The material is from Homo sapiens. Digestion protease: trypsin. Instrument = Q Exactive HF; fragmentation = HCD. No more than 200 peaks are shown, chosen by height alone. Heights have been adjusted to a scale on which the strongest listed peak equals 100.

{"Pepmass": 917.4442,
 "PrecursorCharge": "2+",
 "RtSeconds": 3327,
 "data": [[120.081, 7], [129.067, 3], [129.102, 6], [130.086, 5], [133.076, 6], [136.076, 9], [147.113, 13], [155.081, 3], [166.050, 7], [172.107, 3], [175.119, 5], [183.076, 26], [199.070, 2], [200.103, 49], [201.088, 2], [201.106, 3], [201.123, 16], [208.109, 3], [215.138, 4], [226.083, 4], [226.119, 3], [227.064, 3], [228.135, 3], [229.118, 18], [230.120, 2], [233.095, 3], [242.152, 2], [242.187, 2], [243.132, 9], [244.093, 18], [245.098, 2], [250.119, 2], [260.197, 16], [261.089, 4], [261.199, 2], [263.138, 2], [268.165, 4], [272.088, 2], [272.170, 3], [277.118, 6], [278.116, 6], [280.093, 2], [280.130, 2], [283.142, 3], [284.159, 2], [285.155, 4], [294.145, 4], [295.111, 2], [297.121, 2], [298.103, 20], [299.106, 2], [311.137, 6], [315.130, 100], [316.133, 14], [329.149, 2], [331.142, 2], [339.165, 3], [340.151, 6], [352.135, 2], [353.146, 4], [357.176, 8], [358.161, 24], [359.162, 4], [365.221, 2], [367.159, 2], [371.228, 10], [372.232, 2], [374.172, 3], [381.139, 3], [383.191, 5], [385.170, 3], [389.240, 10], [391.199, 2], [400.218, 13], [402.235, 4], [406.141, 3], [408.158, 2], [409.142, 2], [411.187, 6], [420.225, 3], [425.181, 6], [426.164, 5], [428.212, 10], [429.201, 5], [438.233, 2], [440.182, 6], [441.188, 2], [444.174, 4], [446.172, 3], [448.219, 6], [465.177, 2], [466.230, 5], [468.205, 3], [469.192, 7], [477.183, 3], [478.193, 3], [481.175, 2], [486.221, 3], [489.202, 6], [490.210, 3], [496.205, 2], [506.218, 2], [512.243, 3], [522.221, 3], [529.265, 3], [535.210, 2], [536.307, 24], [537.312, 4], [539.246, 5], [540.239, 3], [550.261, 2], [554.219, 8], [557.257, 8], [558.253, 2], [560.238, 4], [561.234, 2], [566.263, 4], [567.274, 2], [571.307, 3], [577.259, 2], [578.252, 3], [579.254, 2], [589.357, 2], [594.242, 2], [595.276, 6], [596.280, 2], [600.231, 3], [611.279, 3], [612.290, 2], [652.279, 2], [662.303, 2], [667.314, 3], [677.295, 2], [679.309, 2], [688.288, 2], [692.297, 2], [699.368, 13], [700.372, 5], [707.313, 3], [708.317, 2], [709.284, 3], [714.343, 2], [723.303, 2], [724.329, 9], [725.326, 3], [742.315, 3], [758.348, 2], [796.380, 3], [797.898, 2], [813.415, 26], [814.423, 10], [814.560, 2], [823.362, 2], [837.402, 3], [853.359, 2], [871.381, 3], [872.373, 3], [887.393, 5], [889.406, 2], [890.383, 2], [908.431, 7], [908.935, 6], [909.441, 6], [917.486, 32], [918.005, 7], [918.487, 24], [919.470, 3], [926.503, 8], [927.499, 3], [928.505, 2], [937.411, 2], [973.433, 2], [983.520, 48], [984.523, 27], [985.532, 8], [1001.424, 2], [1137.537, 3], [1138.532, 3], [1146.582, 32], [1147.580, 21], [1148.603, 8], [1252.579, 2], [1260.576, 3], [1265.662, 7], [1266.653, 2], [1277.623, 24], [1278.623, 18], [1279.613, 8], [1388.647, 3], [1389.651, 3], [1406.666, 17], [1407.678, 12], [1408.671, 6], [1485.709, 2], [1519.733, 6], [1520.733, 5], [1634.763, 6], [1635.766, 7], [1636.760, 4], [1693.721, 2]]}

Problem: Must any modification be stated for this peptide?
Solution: No, none to report.

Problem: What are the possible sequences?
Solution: AQDLEMYGINYFEIK
Certainty: very strong

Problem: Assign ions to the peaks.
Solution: 120.081 (F immonium), 129.102 (y1-H2O), 130.086 (y1-NH3), 136.076 (Y immonium), 147.113 (y1), 172.107 (a2), 183.076 (b2-NH3), 200.103 (b2), 201.106 (b2 M+1), 201.123 (DL-CO internal), 215.138 (LE-CO internal), 228.135 (IN internal), 229.118 (DL internal), 230.120 (DL internal M+1), 233.095 (EM-CO internal), 242.187 (y2-H2O), 243.132 (LE internal), 244.093 (QD internal), 245.098 (QD internal M+1), 250.119 (NY-CO internal), 260.197 (y2), 261.089 (EM internal), 261.199 (y2 M+1), 277.118 (FE internal), 278.116 (NY internal), 283.142 (YF-CO internal), 285.155 (GIN internal), 295.111 (MY internal), 297.121 (b3-H2O), 298.103 (b3-NH3), 299.106 (b3-NH3 M+1), 311.137 (YF internal), 315.130 (b3), 316.133 (b3 M+1), 340.151 (DLE-H2O internal), 352.135 (MYG internal), 357.176 (QDL internal), 358.161 (DLE internal), 359.162 (DLE internal M+1), 371.228 (y3-H2O), 372.232 (y3-H2O M+1), 374.172 (LEM internal), 389.240 (y3), 391.199 (INY internal), 400.218 (a4), 411.187 (b4-NH3), 425.181 (NYF internal), 428.212 (b4), 440.182 (YFE internal), 441.188 (YFE internal M+1), 448.219 (YGIN internal), 481.175 (EMYG internal), 486.221 (QDLE internal), 489.202 (DLEM internal), 490.210 (DLEM internal M+1), 529.265 (a5), 536.307 (y4), 537.312 (y4 M+1), 539.246 (b5-H2O), 557.257 (b5), 699.368 (y5), 700.372 (y5 M+1), 796.380 (y6-NH3), 813.415 (y6), 814.423 (y6 M+1), 908.431 (p-H2O^2+), 908.935 (p-H2O^2+ M+1), 909.441 (p-H2O^2+ M+2), 926.503 (y7), 927.499 (y7 M+1), 928.505 (y7 M+2), 983.520 (y8), 984.523 (y8 M+1), 985.532 (y8 M+2), 1146.582 (y9), 1147.580 (y9 M+1), 1277.623 (y10), 1278.623 (y10 M+1), 1388.647 (y11-H2O), 1389.651 (y11-NH3), 1406.666 (y11), 1407.678 (y11 M+1), 1408.671 (y11 M+2), 1634.763 (y13), 1635.766 (y13 M+1), 1636.760 (y13 M+2)

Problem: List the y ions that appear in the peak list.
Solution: y1, y2, y3, y4, y5, y6, y7, y8, y9, y10, y11 and y13.